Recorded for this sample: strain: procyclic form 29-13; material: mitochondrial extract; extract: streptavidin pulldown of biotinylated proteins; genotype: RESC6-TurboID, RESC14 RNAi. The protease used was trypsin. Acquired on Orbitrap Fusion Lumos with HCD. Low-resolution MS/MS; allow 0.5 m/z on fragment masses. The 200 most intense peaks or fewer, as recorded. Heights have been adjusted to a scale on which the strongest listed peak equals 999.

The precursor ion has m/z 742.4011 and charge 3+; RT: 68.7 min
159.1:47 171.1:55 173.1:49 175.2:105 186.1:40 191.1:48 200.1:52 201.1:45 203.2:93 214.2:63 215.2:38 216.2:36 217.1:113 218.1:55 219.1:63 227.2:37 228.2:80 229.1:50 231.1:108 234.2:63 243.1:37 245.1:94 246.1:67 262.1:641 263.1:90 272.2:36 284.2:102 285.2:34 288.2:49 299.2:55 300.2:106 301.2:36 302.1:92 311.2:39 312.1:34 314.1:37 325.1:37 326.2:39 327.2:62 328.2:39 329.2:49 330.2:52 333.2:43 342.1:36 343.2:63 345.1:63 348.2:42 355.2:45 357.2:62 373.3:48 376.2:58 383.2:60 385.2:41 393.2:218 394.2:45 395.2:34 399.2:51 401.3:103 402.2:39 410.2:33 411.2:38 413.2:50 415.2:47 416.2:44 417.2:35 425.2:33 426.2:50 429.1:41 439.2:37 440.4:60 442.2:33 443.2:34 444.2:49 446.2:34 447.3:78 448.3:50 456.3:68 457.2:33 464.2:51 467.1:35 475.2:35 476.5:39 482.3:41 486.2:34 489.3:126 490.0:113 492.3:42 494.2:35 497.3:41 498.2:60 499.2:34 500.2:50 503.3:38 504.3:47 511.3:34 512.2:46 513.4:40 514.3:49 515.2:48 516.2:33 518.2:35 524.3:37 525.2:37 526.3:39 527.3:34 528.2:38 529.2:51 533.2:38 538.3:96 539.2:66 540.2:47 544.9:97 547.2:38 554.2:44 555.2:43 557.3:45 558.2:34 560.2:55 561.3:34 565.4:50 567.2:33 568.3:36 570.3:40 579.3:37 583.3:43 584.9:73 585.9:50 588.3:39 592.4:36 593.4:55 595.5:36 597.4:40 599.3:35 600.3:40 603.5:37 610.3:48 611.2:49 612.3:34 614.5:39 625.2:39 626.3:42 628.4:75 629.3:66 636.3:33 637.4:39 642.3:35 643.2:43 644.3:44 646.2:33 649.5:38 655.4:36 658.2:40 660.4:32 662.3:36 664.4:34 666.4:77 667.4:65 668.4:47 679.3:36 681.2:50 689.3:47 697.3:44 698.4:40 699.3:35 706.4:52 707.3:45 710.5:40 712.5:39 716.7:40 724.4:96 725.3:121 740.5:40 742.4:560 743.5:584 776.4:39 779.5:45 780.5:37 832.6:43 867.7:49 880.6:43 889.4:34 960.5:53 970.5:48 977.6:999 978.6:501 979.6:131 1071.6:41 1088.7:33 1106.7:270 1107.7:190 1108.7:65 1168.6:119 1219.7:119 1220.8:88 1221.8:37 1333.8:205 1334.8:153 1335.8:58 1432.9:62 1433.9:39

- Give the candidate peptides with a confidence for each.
  FNMVATEVNLEPTLQHLIR
Match confidence: very strong

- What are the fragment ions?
  y1 (175.2), a2 (234.2), b2-17 (245.1), b2 (262.1), y2 (288.2), b3 (393.2), b3 13C (394.2), y3 (401.3), y3 13C (402.2), y8^2 (489.3), b4 (492.3), y4 (538.3), y9-18^2 (544.9), y6 (779.5), y7 (880.6), y8 (977.6), y8 13C (978.6), y9 (1106.7), y9 13C (1107.7), y10 (1219.7), y10 13C (1220.8), y11 (1333.8), y11 13C (1334.8), y12 (1432.9), y12 13C (1433.9)

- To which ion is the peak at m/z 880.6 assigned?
  m/z: 880.6 | Ion: y7 | Description: the last 7 residues (TLQHLIR), charge 1+

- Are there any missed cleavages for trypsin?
  The peptide contains none.

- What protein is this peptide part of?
  Piwi-like protein 1 (Tb10.70.5520, Q38C22), residues 567 to 585.

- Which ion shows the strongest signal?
  m/z 977.6 corresponds to y8, i.e. the last 8 residues (PTLQHLIR), charge 1+.